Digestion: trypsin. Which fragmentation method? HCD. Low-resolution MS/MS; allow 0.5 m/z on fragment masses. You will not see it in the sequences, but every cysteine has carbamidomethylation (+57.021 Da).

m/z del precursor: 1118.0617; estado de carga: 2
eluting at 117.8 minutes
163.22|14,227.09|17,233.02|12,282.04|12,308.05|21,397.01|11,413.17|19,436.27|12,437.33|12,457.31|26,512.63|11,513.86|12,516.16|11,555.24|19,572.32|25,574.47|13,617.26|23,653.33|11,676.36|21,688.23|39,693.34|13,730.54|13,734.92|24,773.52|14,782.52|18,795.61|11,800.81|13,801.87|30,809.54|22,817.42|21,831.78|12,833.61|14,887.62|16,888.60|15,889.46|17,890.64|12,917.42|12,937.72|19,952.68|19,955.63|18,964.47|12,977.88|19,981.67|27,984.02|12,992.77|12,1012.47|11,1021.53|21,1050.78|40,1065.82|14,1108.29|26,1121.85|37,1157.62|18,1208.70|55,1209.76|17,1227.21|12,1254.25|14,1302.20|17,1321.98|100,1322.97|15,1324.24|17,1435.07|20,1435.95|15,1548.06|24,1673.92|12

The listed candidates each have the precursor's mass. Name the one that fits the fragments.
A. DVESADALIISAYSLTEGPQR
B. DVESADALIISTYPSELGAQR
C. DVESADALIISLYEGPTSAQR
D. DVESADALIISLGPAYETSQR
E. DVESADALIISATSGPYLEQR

Candidate A, DVESADALIISAYSLTEGPQR. Compare the matched b and y ions: 12 for A, 8 for B, 10 for C, 9 for D and 9 for E.

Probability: 99%
What each peak is: 1321.98 y12+, 1208.70 y11+, 1050.78 y9+, 688.23 b7+, 1121.85 y10+, 457.31 y4+, 1548.06 y14+, 617.26 b6+, 1435.07 y13+, 413.17 b4-H2O+, 782.52 y7-H2O+, 1209.76 y11+ iso1, 887.62 y8+, 1322.97 y12+ iso1, 773.52 a8+, 800.81 y7+